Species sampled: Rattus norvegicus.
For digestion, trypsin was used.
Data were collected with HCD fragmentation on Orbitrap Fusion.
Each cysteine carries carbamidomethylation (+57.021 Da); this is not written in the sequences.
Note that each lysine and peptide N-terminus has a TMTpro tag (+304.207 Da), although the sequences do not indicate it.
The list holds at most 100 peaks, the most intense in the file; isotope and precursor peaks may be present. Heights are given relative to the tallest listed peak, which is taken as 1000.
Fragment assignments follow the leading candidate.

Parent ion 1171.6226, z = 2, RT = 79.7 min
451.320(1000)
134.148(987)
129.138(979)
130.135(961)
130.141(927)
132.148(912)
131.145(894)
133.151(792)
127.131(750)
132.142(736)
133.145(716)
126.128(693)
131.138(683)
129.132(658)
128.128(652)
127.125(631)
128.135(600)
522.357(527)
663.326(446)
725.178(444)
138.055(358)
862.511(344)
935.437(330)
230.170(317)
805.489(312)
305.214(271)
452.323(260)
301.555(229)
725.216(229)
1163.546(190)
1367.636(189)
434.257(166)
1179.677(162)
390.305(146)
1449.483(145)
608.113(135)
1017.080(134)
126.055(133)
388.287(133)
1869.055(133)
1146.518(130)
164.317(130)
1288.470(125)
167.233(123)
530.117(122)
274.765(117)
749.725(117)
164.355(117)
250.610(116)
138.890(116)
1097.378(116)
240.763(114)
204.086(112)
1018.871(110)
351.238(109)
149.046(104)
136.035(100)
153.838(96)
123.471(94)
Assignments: 451.320 [y1] | 134.148 [reporter] | 129.138 [reporter] | 130.135 [reporter] | 130.141 [reporter] | 132.148 [reporter] | 131.145 [reporter] | 133.151 [reporter] | 127.131 [reporter] | 132.142 [reporter] | 133.145 [reporter] | 126.128 [reporter] | 131.138 [reporter] | 129.132 [reporter] | 128.128 [reporter] | 127.125 [reporter] | 128.135 [reporter] | 522.357 [y2] | 663.326 [b3] | 862.511 [y5] | 935.437 [b6] | 805.489 [y4] | 305.214 [intact tag] | 452.323 [y1 M+1] | 1163.546 [b8] | 1367.636 [b10] | 434.257 [b1] | 1179.677 [y8] | 1146.518 [b8-NH3]
Best candidate: ENDASNIDGFLGPWAK
Assignment confidence: 0.99
PTMs: only the fixed ones; Elemental formula: C93[13C]14H162N22[15N]4O32; Theoretical neutral mass: 2341.2200 Da; Mass error: +4.6 ppm; Neutral mass: 2341.231 Da; Stretches of unproven order: N2-D3, A4-N6, I7-D8, G9-F10, P13-W14